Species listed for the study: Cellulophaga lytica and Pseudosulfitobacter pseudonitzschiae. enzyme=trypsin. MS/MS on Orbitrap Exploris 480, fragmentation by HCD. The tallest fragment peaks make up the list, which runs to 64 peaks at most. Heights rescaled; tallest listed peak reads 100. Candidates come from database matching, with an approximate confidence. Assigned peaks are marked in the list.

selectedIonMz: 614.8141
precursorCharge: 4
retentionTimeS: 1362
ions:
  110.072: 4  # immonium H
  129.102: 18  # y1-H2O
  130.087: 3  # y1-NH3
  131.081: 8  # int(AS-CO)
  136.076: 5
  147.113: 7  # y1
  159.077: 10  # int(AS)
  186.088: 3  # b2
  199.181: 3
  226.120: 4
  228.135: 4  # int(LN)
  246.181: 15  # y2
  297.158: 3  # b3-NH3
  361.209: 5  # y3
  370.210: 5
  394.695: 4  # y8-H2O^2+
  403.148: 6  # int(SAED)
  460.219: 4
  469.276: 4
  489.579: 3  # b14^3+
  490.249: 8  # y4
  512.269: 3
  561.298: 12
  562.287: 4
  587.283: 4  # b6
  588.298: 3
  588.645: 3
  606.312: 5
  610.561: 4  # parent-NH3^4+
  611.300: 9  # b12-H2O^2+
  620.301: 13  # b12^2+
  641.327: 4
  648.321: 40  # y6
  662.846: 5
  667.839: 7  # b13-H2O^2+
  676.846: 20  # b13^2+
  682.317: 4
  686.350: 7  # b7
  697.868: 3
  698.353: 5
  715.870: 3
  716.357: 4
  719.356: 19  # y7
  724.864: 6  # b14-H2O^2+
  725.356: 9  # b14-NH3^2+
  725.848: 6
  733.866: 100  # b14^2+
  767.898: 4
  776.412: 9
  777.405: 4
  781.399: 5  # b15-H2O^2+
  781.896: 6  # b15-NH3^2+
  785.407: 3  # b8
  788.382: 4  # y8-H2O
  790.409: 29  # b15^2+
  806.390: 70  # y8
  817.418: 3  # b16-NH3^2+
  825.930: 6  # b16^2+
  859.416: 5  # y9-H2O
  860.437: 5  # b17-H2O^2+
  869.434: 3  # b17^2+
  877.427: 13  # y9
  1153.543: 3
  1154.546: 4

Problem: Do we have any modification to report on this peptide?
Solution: No modification to report.

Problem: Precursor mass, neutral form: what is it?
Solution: In daltons, 2455.227, from (m/z − 1.00728) × 4.

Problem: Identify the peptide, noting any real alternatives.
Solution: ANKSGEVVEHSTLNLASASAEDVK
Chance of being right: 0.99

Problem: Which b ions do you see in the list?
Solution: b2, b6, b7, b8, b12, b13, b14, b15, b16 and b17.

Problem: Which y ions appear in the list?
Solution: y1, y2, y3, y4, y6, y7, y8 and y9.